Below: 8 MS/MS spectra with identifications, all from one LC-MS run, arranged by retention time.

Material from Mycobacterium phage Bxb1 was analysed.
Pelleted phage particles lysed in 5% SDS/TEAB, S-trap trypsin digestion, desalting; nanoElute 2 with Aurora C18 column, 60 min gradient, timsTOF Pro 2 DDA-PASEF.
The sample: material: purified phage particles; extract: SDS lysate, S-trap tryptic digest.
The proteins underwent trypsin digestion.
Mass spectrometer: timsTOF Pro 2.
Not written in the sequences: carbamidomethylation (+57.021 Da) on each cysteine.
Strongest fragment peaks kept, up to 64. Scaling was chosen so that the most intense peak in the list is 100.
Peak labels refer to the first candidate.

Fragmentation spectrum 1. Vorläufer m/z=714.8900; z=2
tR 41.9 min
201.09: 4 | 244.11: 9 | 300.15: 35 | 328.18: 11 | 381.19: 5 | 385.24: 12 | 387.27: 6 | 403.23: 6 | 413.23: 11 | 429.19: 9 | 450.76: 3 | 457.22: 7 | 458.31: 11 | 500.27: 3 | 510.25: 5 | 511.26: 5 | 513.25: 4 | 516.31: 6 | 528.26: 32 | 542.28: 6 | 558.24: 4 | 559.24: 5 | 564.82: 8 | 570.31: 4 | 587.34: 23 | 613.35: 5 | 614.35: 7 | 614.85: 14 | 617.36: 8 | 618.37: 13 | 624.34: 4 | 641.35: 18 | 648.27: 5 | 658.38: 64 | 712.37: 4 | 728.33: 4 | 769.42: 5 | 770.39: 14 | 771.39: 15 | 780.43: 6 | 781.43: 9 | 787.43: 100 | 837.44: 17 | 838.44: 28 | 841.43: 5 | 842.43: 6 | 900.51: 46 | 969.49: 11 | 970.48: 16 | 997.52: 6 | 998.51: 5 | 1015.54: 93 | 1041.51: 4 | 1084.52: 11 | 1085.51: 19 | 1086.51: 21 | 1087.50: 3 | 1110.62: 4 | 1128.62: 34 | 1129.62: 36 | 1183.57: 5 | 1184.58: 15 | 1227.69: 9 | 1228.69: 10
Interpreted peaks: b2+ at 201.09; b3+ at 300.15; int. VID at 328.18; a4+ at 385.24; y3+ at 387.27; b4+ at 413.23; int. DIEA at 429.19; y8++ at 450.76; int. EVID at 457.22; y4+ at 458.31; a5+ at 500.27; b5-H2O+ at 510.25; b5-H2O+ isotope at 511.26; b5+ at 528.26; y10++ at 564.82; y5+ at 587.34; a6+ at 613.35; y11++ at 614.35; y11++ isotope at 614.85; b6+ at 641.35; y6+ at 658.38; y7-H2O+ at 769.42; b7+ at 770.39; b7+ isotope at 771.39; y7+ at 787.43; b8+ at 841.43; y8+ at 900.51; y9-H2O+ at 997.52; y9-NH3+ at 998.51; y9+ at 1015.54; b10+ at 1041.51; y10-H2O+ at 1110.62; y10+ at 1128.62; y10+ isotope at 1129.62; y11+ at 1227.69; y11+ isotope at 1228.69
Likeliest peptide: AEVIDIEAEAVLR via the M+1 peak
Match probability: 99%
PTMs: none | Matched intensity: 73%

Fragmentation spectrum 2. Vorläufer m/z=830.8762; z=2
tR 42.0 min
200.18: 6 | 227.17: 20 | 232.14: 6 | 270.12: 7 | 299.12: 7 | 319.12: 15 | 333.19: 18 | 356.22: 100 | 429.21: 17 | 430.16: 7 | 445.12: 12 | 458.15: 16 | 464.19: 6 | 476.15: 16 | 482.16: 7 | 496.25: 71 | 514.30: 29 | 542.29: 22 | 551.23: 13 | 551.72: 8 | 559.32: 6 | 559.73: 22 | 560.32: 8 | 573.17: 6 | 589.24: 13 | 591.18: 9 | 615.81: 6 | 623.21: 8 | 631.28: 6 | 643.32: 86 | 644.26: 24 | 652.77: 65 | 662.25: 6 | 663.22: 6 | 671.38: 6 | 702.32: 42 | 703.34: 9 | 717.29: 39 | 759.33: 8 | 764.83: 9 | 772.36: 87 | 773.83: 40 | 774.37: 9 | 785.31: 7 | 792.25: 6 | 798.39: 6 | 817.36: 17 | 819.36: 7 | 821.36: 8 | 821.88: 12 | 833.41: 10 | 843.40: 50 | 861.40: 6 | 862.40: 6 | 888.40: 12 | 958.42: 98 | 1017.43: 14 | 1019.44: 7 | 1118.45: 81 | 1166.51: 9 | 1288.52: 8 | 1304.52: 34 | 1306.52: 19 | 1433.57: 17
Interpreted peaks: b2+ at 227.17; y2+ at 232.14; y3+ at 333.19; b3+ at 356.22; int. LEW at 429.21; y4+ at 496.25; a4+ at 514.30; b4+ at 542.29; y9++ at 559.73; int. LEWC at 589.24; int. EWCD at 591.18; y5+ at 643.32; y10-NH3++ at 644.26; y10++ at 652.77; b5+ at 702.32; y11++ at 717.29; y12-H2O++ at 764.83; y6+ at 772.36; y12++ at 773.83; b6+ at 817.36; precursor-H2O++ at 821.36; y7+ at 843.40; b7+ at 888.40; y8+ at 958.42; b8+ at 1017.43; y9+ at 1118.45; y10+ at 1304.52; y11+ at 1433.57
Likeliest peptide: ILEWCDAEFYTGR via the M+1 peak
Match probability: 99%
PTMs: only the fixed ones | Matched intensity: 78%

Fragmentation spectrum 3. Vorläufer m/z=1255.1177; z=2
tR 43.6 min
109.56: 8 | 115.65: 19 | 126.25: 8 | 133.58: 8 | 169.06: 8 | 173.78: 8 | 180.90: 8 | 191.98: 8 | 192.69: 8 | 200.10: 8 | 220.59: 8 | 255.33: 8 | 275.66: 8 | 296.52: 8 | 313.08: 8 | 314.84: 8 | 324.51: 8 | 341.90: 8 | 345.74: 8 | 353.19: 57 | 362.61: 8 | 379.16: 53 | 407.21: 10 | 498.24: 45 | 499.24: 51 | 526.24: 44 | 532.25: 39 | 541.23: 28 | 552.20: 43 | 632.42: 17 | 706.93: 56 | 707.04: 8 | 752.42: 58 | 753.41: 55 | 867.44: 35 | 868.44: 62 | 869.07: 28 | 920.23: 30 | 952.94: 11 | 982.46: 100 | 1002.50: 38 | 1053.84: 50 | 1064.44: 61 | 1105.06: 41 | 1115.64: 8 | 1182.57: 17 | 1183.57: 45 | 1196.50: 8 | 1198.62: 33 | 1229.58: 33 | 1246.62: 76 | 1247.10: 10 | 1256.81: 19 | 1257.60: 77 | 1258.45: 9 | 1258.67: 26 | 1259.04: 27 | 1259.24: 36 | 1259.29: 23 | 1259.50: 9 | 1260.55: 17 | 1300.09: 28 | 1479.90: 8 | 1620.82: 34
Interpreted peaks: a4+ at 498.24; b4+ at 526.24; y5+ at 532.25; b6+ at 752.42; b7+ at 867.44; b8+ at 982.46; y10+ at 1002.50; b10+ at 1182.57; y12+ at 1198.62; precursor-NH3++ at 1246.62; b14+ at 1620.82
Likeliest peptide: WTHTLLDDTVEPVLNGSVDANGR
Match probability: 90%
PTMs: none | Matched intensity: 30%

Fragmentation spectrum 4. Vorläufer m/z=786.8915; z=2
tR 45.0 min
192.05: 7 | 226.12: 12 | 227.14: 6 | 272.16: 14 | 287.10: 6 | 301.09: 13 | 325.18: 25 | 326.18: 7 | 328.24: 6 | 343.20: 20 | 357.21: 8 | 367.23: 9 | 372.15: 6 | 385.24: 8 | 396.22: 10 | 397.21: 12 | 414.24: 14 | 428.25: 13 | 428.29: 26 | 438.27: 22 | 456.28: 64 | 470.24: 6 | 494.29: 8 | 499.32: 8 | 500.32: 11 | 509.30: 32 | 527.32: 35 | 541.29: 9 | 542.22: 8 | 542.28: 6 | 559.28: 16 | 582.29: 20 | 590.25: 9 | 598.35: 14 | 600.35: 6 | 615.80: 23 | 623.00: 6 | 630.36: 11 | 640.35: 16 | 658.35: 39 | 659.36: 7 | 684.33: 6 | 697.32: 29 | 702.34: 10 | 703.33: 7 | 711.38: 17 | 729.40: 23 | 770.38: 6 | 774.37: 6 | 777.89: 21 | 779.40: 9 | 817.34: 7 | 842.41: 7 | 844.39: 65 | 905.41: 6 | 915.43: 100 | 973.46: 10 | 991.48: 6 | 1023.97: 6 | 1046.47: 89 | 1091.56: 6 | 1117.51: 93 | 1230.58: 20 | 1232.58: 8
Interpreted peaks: b3+ at 272.16; b4-H2O+ at 325.18; y3+ at 326.18; b4+ at 343.20; int. ATAI at 357.21; int. DNAA at 372.15; y4+ at 397.21; a5+ at 428.29; b5-H2O+ at 438.27; b5+ at 456.28; a6+ at 499.32; b6-H2O+ at 509.30; b6+ at 527.32; y6+ at 582.29; y12++ at 615.80; a7+ at 630.36; b7-H2O+ at 640.35; b7+ at 658.35; y7+ at 697.32; b8-H2O+ at 711.38; b8+ at 729.40; precursor-H2O++ at 777.89; y8+ at 844.39; y9+ at 915.43; b10-H2O+ at 973.46; b10+ at 991.48; y10+ at 1046.47; y11+ at 1117.51; y12+ at 1230.58
Likeliest peptide: VATAIAMAFDNAALHG
Match probability: 99%
PTMs: none | Matched intensity: 74%

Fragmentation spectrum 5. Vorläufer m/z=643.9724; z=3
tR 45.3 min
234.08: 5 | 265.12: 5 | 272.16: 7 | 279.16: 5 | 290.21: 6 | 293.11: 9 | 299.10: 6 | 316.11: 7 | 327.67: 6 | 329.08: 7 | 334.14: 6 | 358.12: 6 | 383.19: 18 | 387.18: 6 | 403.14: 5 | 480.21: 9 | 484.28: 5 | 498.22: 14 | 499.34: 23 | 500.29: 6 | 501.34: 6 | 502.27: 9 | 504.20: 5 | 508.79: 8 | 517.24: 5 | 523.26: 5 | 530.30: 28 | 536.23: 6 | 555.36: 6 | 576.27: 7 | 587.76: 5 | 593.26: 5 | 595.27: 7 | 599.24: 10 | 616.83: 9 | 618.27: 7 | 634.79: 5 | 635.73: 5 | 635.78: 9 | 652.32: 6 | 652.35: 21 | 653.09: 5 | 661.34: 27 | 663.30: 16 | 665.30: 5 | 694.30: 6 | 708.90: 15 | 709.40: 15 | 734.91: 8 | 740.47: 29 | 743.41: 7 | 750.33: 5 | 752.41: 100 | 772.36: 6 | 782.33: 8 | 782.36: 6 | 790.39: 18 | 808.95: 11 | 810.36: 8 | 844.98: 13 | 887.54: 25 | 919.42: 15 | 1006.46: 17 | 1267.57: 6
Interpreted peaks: y6-NH3++ at 387.18; y4+ at 530.30; y5+ at 661.34; b6+ at 663.30; y13-H2O++ at 782.36; y6+ at 790.39; b7+ at 810.36; y7+ at 919.42; y8+ at 1006.46
Likeliest peptide: ALYEGEFLSEEMNQLR via the M+1 peak
Match probability: 90%
PTMs: none | Matched intensity: 20%

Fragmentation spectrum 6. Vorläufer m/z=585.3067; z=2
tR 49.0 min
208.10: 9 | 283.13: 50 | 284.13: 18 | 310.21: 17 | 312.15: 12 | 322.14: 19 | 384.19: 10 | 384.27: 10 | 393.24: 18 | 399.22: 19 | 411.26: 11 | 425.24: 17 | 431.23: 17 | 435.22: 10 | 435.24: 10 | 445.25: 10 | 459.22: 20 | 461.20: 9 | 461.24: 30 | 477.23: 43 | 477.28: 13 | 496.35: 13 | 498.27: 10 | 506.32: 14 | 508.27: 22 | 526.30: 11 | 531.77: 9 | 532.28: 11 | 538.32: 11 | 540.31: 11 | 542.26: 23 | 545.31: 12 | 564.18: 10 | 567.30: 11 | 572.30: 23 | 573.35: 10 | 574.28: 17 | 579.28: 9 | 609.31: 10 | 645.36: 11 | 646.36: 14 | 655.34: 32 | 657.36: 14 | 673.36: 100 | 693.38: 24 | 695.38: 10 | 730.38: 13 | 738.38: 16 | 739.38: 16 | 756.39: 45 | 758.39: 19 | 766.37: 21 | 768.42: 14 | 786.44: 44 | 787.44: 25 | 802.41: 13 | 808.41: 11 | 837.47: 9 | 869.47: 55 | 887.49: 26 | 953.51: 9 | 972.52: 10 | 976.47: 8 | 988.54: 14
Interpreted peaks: y2+ at 283.13; int. DPV at 312.15; int. PVLT at 411.26; int. DPVL at 425.24; b4-H2O+ at 459.22; int. TFDP at 461.20; b4+ at 477.23; b5+ at 574.28; b6-H2O+ at 655.34; b6+ at 673.36; y6+ at 693.38; b7-H2O+ at 768.42; b7+ at 786.44; y7+ at 808.41; b8-H2O+ at 869.47; b8+ at 887.49; b9+ at 988.54
Likeliest peptide: LTFDPVLTTY
Match probability: 99%
PTMs: none | Matched intensity: 42%

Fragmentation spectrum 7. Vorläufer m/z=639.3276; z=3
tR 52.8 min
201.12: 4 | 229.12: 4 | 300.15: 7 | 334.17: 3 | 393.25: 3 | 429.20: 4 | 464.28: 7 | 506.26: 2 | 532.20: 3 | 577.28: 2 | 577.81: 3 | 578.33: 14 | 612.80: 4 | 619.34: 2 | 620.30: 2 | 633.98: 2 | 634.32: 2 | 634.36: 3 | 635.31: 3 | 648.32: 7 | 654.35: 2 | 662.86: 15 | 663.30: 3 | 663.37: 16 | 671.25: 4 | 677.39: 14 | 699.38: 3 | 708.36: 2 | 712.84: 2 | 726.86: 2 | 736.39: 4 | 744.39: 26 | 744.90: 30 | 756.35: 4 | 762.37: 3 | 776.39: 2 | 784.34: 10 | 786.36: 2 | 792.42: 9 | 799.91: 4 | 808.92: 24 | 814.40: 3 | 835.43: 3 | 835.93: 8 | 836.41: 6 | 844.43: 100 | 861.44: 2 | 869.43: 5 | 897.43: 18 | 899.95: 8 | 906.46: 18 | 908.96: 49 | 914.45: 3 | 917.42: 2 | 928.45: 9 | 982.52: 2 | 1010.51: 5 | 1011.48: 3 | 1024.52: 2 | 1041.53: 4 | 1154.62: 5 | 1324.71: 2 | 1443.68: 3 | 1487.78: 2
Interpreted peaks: a2+ at 201.12; b2+ at 229.12; b3+ at 300.15; int. YGL at 334.17; y3+ at 393.25; b4+ at 429.20; y4+ at 464.28; y10++ at 577.81; y5+ at 578.33; y11++ at 634.36; y12-NH3++ at 654.35; y12++ at 662.86; y12++ isotope at 663.37; y6+ at 677.39; y13++ at 744.39; y13++ isotope at 744.90; b7+ at 762.37; y14-H2O++ at 799.91; y14++ at 808.92; y7+ at 814.40; y15-H2O++ at 835.43; y15-NH3++ at 835.93; y15++ at 844.43; y16-H2O++ at 899.95; y16++ at 908.96; y8+ at 928.45; y9-NH3+ at 1024.52; y9+ at 1041.53; y10+ at 1154.62; y12+ at 1324.71; y13+ at 1487.78
Likeliest peptide: VEAEYGLLINDVNAFVK plus a sodium ion in place of a proton (+21.982 Da), site not determined
Match probability: 90%

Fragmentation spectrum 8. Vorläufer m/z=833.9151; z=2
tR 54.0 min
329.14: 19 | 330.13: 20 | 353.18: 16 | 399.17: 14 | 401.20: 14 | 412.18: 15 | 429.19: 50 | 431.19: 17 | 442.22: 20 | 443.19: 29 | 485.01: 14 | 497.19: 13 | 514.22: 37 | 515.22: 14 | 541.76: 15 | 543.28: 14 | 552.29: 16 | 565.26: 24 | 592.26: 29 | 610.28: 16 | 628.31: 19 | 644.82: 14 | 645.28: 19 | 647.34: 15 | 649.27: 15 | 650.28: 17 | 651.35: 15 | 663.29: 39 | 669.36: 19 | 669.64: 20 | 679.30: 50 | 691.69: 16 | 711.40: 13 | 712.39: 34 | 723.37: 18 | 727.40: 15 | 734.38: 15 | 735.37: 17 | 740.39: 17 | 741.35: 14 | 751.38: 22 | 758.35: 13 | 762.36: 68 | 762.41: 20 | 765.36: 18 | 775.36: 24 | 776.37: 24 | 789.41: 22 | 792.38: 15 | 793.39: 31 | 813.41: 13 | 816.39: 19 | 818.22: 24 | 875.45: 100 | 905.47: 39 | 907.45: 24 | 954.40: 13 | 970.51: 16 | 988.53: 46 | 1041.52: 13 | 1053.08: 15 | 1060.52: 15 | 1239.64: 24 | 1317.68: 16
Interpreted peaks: int. NDV at 329.14; int. EAE at 330.13; b4+ at 429.19; int. NDVN at 443.19; y5+ at 565.26; b5+ at 592.26; y6+ at 679.30; b7+ at 762.36; y7-NH3+ at 775.36; y7+ at 792.38; b8+ at 875.45; y8+ at 905.47; b9-H2O+ at 970.51; b9+ at 988.53
Likeliest peptide: VEAEYGLLINDVNAF
Match probability: 90%
PTMs: none | Matched intensity: 37%